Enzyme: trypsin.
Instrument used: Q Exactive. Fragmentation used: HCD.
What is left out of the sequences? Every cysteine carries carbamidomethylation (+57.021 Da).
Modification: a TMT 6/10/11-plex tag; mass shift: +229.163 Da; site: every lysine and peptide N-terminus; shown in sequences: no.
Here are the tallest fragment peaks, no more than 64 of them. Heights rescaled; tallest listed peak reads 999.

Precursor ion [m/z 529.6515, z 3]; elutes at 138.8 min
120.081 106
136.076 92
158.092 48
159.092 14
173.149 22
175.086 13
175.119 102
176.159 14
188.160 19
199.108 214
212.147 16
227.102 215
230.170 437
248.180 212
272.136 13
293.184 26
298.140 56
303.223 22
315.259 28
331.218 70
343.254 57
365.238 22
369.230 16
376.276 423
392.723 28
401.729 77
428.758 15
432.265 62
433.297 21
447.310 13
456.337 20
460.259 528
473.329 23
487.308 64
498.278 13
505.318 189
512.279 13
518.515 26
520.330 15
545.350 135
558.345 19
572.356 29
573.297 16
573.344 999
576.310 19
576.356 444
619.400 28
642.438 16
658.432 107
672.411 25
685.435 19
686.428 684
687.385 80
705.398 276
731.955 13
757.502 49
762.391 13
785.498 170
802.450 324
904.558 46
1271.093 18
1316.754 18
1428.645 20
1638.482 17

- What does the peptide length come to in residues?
  10 residues long.

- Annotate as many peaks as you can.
  573.344	b3
686.428	b4
460.259	b2
576.356	y3
230.170	cleaved tag
376.276	y1
802.450	y5
705.398	y4
227.102	internal-PE
199.108	internal-PE-CO
505.318	y2
785.498	b5
545.350	a3
658.432	a4
687.385	y4-H2O
401.729	y5^2
331.218	b1
487.308	y2-H2O
432.265	a2
298.140	internal-PEA
757.502	a5
392.723	y5-H2O^2
303.223	a1
558.345	y3-H2O

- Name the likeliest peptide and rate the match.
  * TEIIVPEAEK (99%)